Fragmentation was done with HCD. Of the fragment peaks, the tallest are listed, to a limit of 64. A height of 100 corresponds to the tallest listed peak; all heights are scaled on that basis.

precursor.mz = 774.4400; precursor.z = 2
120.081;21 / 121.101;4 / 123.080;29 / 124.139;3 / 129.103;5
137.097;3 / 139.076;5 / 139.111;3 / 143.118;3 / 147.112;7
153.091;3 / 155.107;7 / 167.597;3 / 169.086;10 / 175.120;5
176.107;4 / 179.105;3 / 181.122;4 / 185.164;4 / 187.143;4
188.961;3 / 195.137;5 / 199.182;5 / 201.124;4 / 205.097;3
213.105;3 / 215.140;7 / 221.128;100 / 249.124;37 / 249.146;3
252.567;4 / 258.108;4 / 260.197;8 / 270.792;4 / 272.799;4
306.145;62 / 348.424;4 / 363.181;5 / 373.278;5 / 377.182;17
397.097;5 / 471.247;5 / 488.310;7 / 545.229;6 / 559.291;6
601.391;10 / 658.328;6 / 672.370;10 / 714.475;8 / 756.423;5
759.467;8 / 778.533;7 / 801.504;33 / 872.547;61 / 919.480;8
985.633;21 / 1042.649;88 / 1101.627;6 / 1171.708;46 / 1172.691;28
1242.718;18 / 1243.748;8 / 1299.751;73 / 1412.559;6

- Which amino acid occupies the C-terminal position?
  Lysine, symbol K.

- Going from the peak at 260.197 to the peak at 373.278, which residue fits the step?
  The gap is 113.081, which matches leucine or isoleucine (L/I), residue mass 113.084.

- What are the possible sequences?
    TFGAEGLASLLDILK [0.99]

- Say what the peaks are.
  * 147.11 = y1+
* 260.20 = y2+
* 373.28 = y3+
* 488.31 = y4+
* 601.39 = y5+
* 714.48 = y6+
* 801.50 = y7+
* 872.55 = y8+
* 985.63 = y9+
* 1042.65 = y10+
* 1171.71 = y11+
* 1242.72 = y12+
* 1299.75 = y13+
* 249.12 = b2+
* 306.15 = b3+
* 377.18 = b4+
* 129.10 = y1-H2O+
* 545.23 = b6-H2O+
* 658.33 = b7-H2O+
* 221.13 = a2+
* 201.12 = int SL
* 205.10 = int FG
* 258.11 = int GAE
* 120.08 = immonium F

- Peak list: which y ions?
  y1, y2, y3, y4, y5, y6, y7, y8, y9, y10, y11, y12 and y13.

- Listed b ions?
  b2, b3 and b4.

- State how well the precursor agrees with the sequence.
  That is an error of +3.1 ppm, since the calculated m/z is 774.4376.